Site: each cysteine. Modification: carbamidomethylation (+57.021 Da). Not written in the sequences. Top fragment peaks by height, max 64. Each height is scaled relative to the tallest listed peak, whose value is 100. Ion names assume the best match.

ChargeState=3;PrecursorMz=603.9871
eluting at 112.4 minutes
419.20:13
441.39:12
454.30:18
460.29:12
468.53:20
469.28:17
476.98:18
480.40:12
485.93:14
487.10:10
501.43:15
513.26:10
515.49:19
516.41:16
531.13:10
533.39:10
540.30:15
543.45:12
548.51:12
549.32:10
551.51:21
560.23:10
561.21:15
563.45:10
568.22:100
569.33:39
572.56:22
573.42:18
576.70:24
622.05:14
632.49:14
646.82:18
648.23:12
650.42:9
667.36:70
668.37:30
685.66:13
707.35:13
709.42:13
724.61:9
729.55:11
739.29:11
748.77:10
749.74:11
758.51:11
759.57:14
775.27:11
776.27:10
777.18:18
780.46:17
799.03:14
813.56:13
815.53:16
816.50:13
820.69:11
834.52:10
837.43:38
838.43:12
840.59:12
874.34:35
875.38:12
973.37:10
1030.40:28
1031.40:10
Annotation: 454.30 is y3 +CLR(+6.02), 568.22 is y4 +N, 667.36 is y5 +V, 780.46 is y6 +L, 837.43 is y7 +G, 813.56 is y15(2+), 775.27 is b8, 874.34 is b9 +V, 973.37 is b10 +V, 1030.40 is b11 +G, 572.56 is b12(2+) +L, 622.05 is b13(2+) +V, 815.53 is b16(2+) +NCL, 569.33 is y4+i, 668.37 is y5+i, 838.43 is y7+i, 875.38 is b9+i, 1031.40 is b11+i
Suggested sequence: AINCATSGVVGLVNCLR(+6.02)
Estimated confidence: very strong
Modifications: a heavy SILAC label on R17
Elemental formula: C68[13C]6H130N24O24S2
Precursor error: +3.4 ppm
Source protein: Fatty acid synthase (FASN, P49327)
Protein's organism: Homo sapiens
Precursor neutral mass: 1808.939 Da

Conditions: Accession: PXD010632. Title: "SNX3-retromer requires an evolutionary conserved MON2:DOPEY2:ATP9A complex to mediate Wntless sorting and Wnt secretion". Biological source: Homo sapiens. The study identifies interaction partners of the retromer-associated sorting nexin SNX3 in human cells to understand how SNX3-retromer sorts the Wnt chaperone Wntless. GFP, GFP-SNX3 and GFP-SNX12 expressing RPE-1 cells were SILAC-labelled, immunoisolated with GFP traps, pooled and analysed together in one multiplexed LC-MS/MS dataset. The sample: strain: RPE-1; material: cell lysate; extract: GFP nanotrap immunoprecipitation; silac channels: GFP (light), GFP-SNX3 (medium), GFP-SNX12 (heavy). Digest: trypsin. Fragmentation was carried out by CID, with LTQ Orbitrap Velos as the instrument. Fragments were measured at unit resolution, so match them within 0.5 m/z.